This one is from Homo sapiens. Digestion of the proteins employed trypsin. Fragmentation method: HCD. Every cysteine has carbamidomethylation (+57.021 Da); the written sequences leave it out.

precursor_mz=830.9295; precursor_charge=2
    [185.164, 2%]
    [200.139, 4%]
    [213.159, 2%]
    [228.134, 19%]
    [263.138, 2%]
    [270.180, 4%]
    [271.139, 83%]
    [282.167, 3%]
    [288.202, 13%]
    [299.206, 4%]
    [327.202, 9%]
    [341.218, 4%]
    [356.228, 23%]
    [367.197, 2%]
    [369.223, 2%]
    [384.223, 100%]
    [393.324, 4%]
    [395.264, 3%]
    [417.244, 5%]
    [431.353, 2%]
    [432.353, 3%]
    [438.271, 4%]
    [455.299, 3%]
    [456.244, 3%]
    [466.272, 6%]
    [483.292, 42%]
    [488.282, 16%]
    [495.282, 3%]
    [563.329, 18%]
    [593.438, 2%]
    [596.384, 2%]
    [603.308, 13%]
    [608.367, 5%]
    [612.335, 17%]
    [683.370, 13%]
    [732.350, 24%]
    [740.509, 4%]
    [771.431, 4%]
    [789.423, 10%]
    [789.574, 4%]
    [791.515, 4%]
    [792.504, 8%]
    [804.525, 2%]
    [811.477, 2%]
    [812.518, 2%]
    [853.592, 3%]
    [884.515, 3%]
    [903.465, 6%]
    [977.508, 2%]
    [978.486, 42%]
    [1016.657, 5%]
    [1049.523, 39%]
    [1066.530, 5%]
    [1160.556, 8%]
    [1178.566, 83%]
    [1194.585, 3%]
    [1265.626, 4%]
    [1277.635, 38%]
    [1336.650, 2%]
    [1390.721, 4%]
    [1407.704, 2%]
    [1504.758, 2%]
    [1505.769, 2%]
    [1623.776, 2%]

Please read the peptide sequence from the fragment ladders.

The precursor is at m/z 830.9295, its charge is 2+, and its neutral mass is 1659.844 Da.

For the y series, read from the C-terminus and start from water plus a proton (19.018):
y2 288.202: +269.184 = a gap consistent with L/I + R
y3 417.244: +129.042 = E
y4 488.282: +71.038 = A
y5 603.308: +115.026 = D
y6 732.350: +129.042 = E
y8 978.486: +246.136 = a gap consistent with F + V
y9 1049.523: +71.037 = A
y10 1178.566: +129.043 = E
y11 1277.635: +99.069 = V
y12 1390.721: +113.086 = L/I
y13 1504.758: +114.037 = N
Taking the last y ion from MH+ leaves 156.09 = a gap consistent with R, or G + V

The b ladder begins at 1.007 (a proton) and is read from the N-terminus:
b2 271.139: +270.132 = a gap consistent with N + R
b3 384.223: +113.084 = L/I
b4 483.292: +99.069 = V
b5 612.335: +129.043 = E
b6 683.370: +71.035 = A

So far the sequence reads [156.09 Da]NLVEA[246.136 Da]EDAE[269.184 Da], with masses in place of the unread parts. Read L as L or I.

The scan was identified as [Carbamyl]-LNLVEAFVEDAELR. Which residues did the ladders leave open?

The gap of 156.09 is [Carbamyl]-L, calculated 156.090.
The gap of 246.136 is FV, calculated 246.137.
The gap of 269.184 is LR, calculated 269.185.
The peptide's calculated mass is 1659.847 Da.

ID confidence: near certain
What each peak is: 185.16 int(LV-CO) | 200.14 int(NL-CO) | 213.16 int(LV) | 228.13 int(NL) | 271.14 b2 | 288.20 y2 | 327.20 int(NLV) | 356.23 a3 | 367.20 b3-NH3 | 384.22 b3 | 417.24 y3 | 455.30 a4 | 456.24 int(NLVE) | 483.29 b4 | 488.28 y4 | 603.31 y5 | 612.34 b5 | 683.37 b6 | 732.35 y6 | 978.49 y8 | 1049.52 y9 | 1160.56 y10-H2O | 1178.57 y10 | 1277.64 y11 | 1390.72 y12 | 1504.76 y13 | 1505.77 y13 iso1